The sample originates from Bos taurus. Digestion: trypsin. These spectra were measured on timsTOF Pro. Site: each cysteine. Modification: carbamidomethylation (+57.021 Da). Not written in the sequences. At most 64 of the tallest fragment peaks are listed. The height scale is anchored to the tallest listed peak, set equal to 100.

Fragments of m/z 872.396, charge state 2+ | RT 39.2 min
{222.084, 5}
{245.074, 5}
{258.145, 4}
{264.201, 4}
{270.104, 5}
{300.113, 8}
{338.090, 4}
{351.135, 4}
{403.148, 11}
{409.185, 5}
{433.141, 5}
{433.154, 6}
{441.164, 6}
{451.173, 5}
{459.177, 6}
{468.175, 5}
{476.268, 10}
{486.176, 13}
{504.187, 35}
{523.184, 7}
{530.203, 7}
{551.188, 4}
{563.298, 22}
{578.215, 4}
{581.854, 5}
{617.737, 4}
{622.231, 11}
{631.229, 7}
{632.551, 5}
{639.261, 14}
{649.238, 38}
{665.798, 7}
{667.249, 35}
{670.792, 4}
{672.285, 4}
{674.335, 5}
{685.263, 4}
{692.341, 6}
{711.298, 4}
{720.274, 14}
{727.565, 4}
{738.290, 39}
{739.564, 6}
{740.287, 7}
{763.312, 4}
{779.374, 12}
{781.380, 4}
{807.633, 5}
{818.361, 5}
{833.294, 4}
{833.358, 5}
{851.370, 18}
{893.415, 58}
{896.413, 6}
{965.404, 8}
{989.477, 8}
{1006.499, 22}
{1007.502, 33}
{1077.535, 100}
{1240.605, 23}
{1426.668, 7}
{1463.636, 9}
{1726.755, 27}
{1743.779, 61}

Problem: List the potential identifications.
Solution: TSEDAYALNSESSLEK [0.99]

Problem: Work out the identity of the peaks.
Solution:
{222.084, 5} [none]
{245.074, 5} [ED internal]
{258.145, 4} [y2-18]
{264.201, 4} [none]
{270.104, 5} [none]
{300.113, 8} [b3-18]
{338.090, 4} [none]
{351.135, 4} [none]
{403.148, 11} [none]
{409.185, 5} [none]
{433.141, 5} [none]
{433.154, 6} [b4]
{441.164, 6} [none]
{451.173, 5} [none]
{459.177, 6} [none]
{468.175, 5} [none]
{476.268, 10} [y4]
{486.176, 13} [b5-18]
{504.187, 35} [b5]
{523.184, 7} [none]
{530.203, 7} [none]
{551.188, 4} [none]
{563.298, 22} [y5]
{578.215, 4} [none]
{581.854, 5} [none]
{617.737, 4} [none]
{622.231, 11} [none]
{631.229, 7} [none]
{632.551, 5} [none]
{639.261, 14} [a6]
{649.238, 38} [b6-18]
{665.798, 7} [none]
{667.249, 35} [b6]
{670.792, 4} [none]
{672.285, 4} [none]
{674.335, 5} [y6-18]
{685.263, 4} [none]
{692.341, 6} [y6]
{711.298, 4} [none]
{720.274, 14} [b7-18]
{727.565, 4} [none]
{738.290, 39} [b7]
{739.564, 6} [none]
{740.287, 7} [none]
{763.312, 4} [none]
{779.374, 12} [y7]
{781.380, 4} [none]
{807.633, 5} [none]
{818.361, 5} [none]
{833.294, 4} [none]
{833.358, 5} [b8-18]
{851.370, 18} [b8]
{893.415, 58} [y8]
{896.413, 6} [none]
{965.404, 8} [b9]
{989.477, 8} [y9-17]
{1006.499, 22} [y9]
{1007.502, 33} [none]
{1077.535, 100} [y10]
{1240.605, 23} [y11]
{1426.668, 7} [y13]
{1463.636, 9} [none]
{1726.755, 27} [none]
{1743.779, 61} [p]

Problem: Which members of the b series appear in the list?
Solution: b4, b5, b6, b7, b8 and b9.